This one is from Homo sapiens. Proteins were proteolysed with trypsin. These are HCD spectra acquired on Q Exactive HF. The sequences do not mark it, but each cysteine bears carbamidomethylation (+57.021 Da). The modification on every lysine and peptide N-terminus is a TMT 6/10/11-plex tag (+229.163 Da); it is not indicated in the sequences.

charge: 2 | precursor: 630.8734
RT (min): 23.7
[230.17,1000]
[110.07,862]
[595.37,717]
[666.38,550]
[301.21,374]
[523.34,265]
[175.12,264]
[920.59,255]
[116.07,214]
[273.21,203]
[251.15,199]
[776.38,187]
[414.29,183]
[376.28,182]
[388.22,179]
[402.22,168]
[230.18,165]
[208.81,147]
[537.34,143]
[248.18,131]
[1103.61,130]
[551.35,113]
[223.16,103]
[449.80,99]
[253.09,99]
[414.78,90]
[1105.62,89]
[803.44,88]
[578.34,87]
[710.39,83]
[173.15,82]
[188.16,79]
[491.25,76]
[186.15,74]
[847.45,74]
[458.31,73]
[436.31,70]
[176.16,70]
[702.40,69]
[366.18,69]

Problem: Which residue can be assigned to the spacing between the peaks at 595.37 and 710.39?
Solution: A gap of 115.02 fits aspartate (D), residue mass 115.03.

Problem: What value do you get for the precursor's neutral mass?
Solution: 1259.732 Da, obtained as 2 × (m/z − 1.00728).

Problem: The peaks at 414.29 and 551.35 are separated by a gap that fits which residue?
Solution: Gap 137.06: histidine (H), residue mass 137.06.

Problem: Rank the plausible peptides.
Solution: {"ALHDHLGLR": "secure"}

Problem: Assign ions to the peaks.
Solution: 110.07 immonium H | 175.12 y1 | 223.16 int(LH-CO) | 230.17 tag ion | 251.15 int(LH) | 253.09 int(HD) | 273.21 a1 | 301.21 b1 | 366.18 int(LHD) | 402.22 b5++ | 414.29 b2 | 458.31 y4 | 551.35 b3 | 578.34 y5-NH3 | 595.37 y5 | 666.38 b4 | 710.39 y6 | 803.44 b5 | 847.45 y7

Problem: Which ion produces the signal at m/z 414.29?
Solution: The peak at m/z 414.29 is the ion b2, which here means the first 2 residues (AL), charge 1+.